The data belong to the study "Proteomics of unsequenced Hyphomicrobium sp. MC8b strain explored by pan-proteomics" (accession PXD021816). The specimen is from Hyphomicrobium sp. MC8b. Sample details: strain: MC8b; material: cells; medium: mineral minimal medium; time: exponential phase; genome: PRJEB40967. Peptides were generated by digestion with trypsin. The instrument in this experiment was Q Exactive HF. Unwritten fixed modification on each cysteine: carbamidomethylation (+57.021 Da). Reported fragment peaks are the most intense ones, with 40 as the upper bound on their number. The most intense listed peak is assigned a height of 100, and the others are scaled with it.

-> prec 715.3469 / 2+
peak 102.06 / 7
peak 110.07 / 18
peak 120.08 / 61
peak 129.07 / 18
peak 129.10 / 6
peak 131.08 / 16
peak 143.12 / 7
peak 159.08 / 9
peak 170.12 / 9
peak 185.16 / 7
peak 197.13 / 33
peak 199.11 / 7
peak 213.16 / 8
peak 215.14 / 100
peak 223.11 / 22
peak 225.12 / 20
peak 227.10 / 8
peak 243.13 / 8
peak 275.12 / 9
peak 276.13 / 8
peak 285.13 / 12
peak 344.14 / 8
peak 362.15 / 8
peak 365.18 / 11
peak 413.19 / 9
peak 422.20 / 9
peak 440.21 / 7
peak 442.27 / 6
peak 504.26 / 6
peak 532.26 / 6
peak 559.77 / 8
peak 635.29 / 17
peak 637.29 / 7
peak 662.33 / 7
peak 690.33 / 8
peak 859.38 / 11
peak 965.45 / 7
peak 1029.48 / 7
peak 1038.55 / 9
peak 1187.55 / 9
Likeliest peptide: EIGTGISHHFGAFG
Probability: 90%
Chemical formula: C65H92N18O19
Monoisotopic mass: 1428.6786 Da
Precursor error: +0.4 ppm
Explained intensity: 71%
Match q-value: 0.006
Neutral mass: 1428.679 Da
Peak assignments:
mz,ion
102.06,a1
110.07,imm H
120.08,imm F
129.07,int(GA)
131.08,int(GT-28)
159.08,int(GT)
215.14,a2
223.11,y2
225.12,b2-18
243.13,b2
275.12,int(HH)
276.13,y3-18
285.13,int(HF)
344.14,int(SHH-18)
362.15,int(SHH)
413.19,int(HFGA)
440.21,b5-18
559.77,b11-18^2
635.29,y6
859.38,y8
1029.48,y10
1187.55,y12